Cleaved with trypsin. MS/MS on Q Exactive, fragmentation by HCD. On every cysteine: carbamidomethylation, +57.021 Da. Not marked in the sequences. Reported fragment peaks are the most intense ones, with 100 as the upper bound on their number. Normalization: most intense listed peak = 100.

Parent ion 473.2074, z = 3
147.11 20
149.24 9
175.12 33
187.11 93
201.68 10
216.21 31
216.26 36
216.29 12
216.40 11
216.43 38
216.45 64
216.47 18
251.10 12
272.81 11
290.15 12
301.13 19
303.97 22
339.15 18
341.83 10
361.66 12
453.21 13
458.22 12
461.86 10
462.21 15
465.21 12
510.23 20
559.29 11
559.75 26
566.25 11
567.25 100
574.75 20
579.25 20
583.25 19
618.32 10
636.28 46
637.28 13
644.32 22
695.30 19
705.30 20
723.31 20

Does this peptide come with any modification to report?
Nope.

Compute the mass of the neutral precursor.
1416.600 Da, where the mass equals 3 times (m/z − 1.00728).

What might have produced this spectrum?
#1 SRDYGGSQGGYDR [confident]

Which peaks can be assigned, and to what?
y1 (175.12); y2 (290.15); y6-H2O^2 (339.15); y3 (453.21); y4 (510.23); y5 (567.25); b5 (579.25); b6 (636.28); y6 (695.30); b7-H2O (705.30); b7 (723.31)